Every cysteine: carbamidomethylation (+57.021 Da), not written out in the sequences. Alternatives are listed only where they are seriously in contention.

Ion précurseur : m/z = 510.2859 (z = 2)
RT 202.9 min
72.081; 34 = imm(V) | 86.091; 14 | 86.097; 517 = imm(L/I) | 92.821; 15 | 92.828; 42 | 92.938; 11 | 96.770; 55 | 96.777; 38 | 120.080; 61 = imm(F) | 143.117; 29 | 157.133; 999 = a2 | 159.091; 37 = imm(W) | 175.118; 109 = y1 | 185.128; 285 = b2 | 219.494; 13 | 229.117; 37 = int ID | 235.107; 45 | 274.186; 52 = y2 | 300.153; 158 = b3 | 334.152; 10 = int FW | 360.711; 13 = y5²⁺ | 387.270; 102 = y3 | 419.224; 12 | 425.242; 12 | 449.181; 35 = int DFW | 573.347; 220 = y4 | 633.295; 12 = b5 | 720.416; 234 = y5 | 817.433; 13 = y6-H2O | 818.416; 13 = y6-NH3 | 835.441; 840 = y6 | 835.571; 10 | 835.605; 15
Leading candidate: AIDFWLVR
ID confidence: 99%
Alternatives: none
Modifications: none; Formula: C50H74N12O11; Mass error: -2.7 ppm; Explained intensity: 92%; Bonds covered: 6 of 7; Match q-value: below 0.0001; Observed mass: 1018.557 Da

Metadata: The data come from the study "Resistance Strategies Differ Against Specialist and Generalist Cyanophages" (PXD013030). The sample: organism: Synechococcus; treatment: cyanophage infection. The protein sample was treated with trypsin for digestion. Instrument: Q Exactive; fragmentation: HCD.